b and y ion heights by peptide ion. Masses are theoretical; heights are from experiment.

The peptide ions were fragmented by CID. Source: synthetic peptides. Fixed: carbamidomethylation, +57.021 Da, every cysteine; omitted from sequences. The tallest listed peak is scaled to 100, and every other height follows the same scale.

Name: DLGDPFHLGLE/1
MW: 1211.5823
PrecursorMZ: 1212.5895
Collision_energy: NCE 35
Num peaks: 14
401.167 1 b4
431.250 1 y4
498.219 1 b5
568.309 20 y5
645.288 2 b6
715.377 2 y6
782.347 35 b7
812.430 100 y7
895.431 87 b8
927.457 3 y8
952.452 26 b9
984.479 11 y9
1065.536 78 b10
1097.563 38 y10

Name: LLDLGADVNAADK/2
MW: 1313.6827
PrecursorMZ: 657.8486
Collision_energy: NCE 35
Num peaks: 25
227.175 10 b2
262.140 4 y2
333.177 5 y3
342.202 43 b3
404.214 5 y4
430.709 1 y9^2
455.286 16 b4
512.308 11 b5
518.257 17 y5
544.765 7 y11^2
583.345 18 b6
601.307 5 y12^2
617.325 12 y6
698.372 8 b7
732.352 32 y7
797.440 11 b8
803.389 24 y8
860.411 100 y9
911.483 3 b9
973.495 23 y10
982.520 3 b10
1053.557 6 b11
1088.522 54 y11
1168.584 3 b12
1201.606 1 y12

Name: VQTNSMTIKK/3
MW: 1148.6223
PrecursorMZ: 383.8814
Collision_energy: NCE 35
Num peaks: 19
138.108 1 y2^2
147.113 26 y1
228.134 15 b2
245.173 4 y4^2
275.208 4 y2
329.182 5 b3
354.210 13 y6^2
388.292 3 y3
443.225 4 b4
461.755 100 y8^2
489.340 21 y4
525.784 42 y9^2
530.257 5 b5
620.380 5 y5
661.297 1 b6
707.412 1 y6
762.345 2 b7
821.455 2 y7
875.429 1 b8

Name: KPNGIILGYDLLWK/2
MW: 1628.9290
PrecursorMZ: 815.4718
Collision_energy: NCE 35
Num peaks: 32
226.155 1 b2
333.192 61 y2
340.198 9 b3
397.219 5 b4
397.250 5 b8^2
446.276 15 y3
504.282 7 y8^2
510.303 50 b5
536.295 11 b10^2
559.360 85 y4
592.837 14 b11^2
617.366 10 y10^2
623.388 32 b6
649.379 6 b12^2
674.387 17 y5
736.472 46 b7
742.419 46 b13^2
751.424 84 y13^2
793.493 98 b8
837.451 11 y6
894.472 66 y7
956.556 12 b9
1007.556 44 y8
1071.583 80 b10
1120.640 62 y9
1184.667 30 b11
1233.724 8 y10
1290.746 31 y11
1297.751 100 b12
1404.789 32 y12
1483.831 32 b13
1501.841 22 y13

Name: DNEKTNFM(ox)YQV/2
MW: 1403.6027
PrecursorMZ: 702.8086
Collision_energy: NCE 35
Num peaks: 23
230.077 4 b2
246.145 3 y2
359.120 7 b3
409.208 10 y3
425.190 1 b7^2
487.215 8 b4
523.752 2 y8^2
556.244 11 y4
580.240 10 b9^2
588.262 17 b5
588.274 17 y9^2
644.269 92 b10^2
645.295 100 y10^2
703.312 1 y5
817.355 3 y6
849.374 14 b7
918.403 8 y7
996.409 18 b8
1046.498 5 y8
1159.472 8 b9
1175.540 9 y9
1287.531 1 b10
1289.583 1 y10

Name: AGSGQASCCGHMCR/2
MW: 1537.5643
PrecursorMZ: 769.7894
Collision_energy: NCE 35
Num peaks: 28
273.119 6 b4
335.150 23 y2
401.178 10 b5
466.190 37 y3
472.215 5 b6
490.670 5 y7^2
534.186 8 y8^2
537.198 2 b11^2
569.704 12 y9^2
603.249 28 y4
633.733 9 y10^2
660.270 36 y5
662.244 53 y11^2
682.734 3 b13^2
705.760 41 y12^2
719.278 8 b8
734.271 25 y13^2
820.301 42 y6
879.308 23 b9
936.330 10 b10
980.332 37 y7
1067.364 100 y8
1073.389 22 b11
1138.401 60 y9
1204.429 21 b12
1323.481 1 y11
1364.460 11 b13
1467.534 1 y13

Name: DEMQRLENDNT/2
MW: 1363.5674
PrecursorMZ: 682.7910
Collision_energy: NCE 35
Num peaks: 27
234.108 6 y2
245.077 6 b2
349.135 6 y3
376.117 5 b3
387.184 1 b6^2
431.207 1 y7^2
451.705 1 b7^2
463.178 28 y4
495.236 1 y8^2
504.176 4 b4
508.727 3 b8^2
560.756 22 y9^2
566.240 12 b9^2
592.221 20 y5
623.262 82 b10^2
625.278 7 y10^2
660.277 40 b5
705.305 19 y6
773.361 43 b6
861.406 18 y7
902.404 100 b7
989.465 11 y8
1016.447 42 b8
1120.505 5 y9
1131.474 26 b9
1245.516 2 b10
1249.548 1 y10

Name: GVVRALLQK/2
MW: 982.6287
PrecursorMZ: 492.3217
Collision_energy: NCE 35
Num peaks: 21
147.113 10 y1
157.097 3 b2
242.156 6 b5^2
251.173 1 y4^2
256.166 2 b3
275.171 10 y2
298.698 3 b6^2
355.240 8 b7^2
364.742 3 y6^2
388.255 16 y3
412.267 11 b4
414.277 9 y7^2
419.269 3 b8^2
483.304 17 b5
501.340 5 y4
572.377 7 y5
596.388 44 b6
709.472 100 b7
728.478 5 y6
827.546 5 y7
837.531 85 b8

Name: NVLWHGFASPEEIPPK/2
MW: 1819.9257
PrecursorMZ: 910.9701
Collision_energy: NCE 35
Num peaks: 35
327.203 7 b3
341.218 44 y3
454.302 10 y4
463.238 1 b8^2
484.258 1 y9^2
513.282 8 b4
555.280 3 b10^2
583.345 4 y5
586.303 2 y11^2
650.341 21 b5
654.833 28 y12^2
684.323 2 b12^2
707.362 12 b6
712.388 2 y6
747.872 19 y13^2
789.391 11 b14^2
804.414 30 y14^2
809.440 21 y7
837.917 10 b15^2
853.949 94 y15^2
896.472 19 y8
925.468 13 b8
967.509 17 y9
1012.500 7 b9
1109.553 2 b10
1114.578 17 y10
1171.599 67 y11
1238.595 4 b11
1308.658 43 y12
1367.638 16 b12
1480.722 100 b13
1494.738 16 y13
1577.775 1 b14
1607.822 1 y14
1674.828 1 b15

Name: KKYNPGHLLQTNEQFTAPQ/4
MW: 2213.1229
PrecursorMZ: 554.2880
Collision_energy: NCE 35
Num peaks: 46
211.124 1 b5^3
230.131 1 b6^3
244.129 100 y2
257.197 1 b2
313.512 1 b8^3
315.166 10 y3
316.182 2 b5^2
344.692 1 b6^2
351.206 1 b9^3
393.893 2 b10^3
413.222 2 b7^2
416.214 12 y4
420.261 1 b3
427.575 2 b11^3
465.589 15 b12^3
469.764 3 b8^2
526.306 6 b9^2
534.303 4 b4
563.282 27 y5
590.335 17 b10^2
631.356 1 b5
633.995 12 b16^3
640.859 14 b11^2
688.378 1 b6
690.025 20 b18^3
691.341 23 y6
696.017 3 y18^3
697.881 42 b12^2
762.402 28 b13^2
763.884 8 y13^2
792.394 1 y14^2
820.384 5 y7
825.437 1 b7
826.431 13 b14^2
897.942 1 y16^2
899.965 1 b15^2
934.427 1 y8
938.521 1 b8
950.489 3 b16^2
979.474 1 y17^2
986.008 2 b17^2
1034.534 1 b18^2
1035.474 1 y9
1043.521 1 y18^2
1051.605 1 b9
1163.533 1 y10

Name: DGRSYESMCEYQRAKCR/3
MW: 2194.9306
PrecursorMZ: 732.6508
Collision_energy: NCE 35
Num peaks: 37
232.126 1 y3^2
290.130 1 b5^2
329.157 5 b3
335.150 5 y2
345.695 2 y5^2
398.167 1 b7^2
416.189 3 b4
463.245 7 y3
491.256 44 y7^2
534.282 13 y4
543.703 2 b9^2
555.777 6 y8^2
579.252 6 b5
635.793 11 y9^2
689.756 25 b11^2
690.383 12 y5
701.313 25 y10^2
708.295 28 b6
744.829 51 y11^2
795.327 12 b7
809.350 36 y12^2
818.441 8 y6
831.835 13 b13^2
867.354 7 b14^2
890.882 35 y13^2
926.367 21 b8
931.401 17 b15^2
934.398 100 y14^2
981.505 3 y7
1011.417 14 b16^2
1012.448 7 y15^2
1086.398 4 b9
1110.547 1 y8
1215.441 18 b10
1378.504 3 b11
1506.562 2 b12
1662.664 1 b13

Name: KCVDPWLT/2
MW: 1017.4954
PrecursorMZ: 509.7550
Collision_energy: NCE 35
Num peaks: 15
233.150 5 y2
252.118 1 b4^2
289.133 1 b2
388.201 4 b3
393.684 5 b6^2
419.229 1 y3
450.226 100 b7^2
503.228 7 b4
516.282 2 y4
600.281 1 b5
631.309 4 y5
730.377 1 y6
786.360 25 b6
890.408 1 y7
899.444 20 b7

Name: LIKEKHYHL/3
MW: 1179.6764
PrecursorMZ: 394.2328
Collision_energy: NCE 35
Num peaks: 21
132.102 3 y1
216.616 1 y3^2
227.175 10 b2
269.161 4 y2
285.145 40 y4^2
306.708 7 b5^2
349.193 12 y5^2
355.270 2 b3
375.237 2 b6^2
413.714 3 y6^2
432.224 7 y3
477.761 100 y7^2
484.313 11 b4
525.298 22 b8^2
534.303 82 y8^2
569.283 11 y4
612.408 9 b5
697.378 1 y5
749.467 1 b6
826.421 2 y6
912.530 1 b7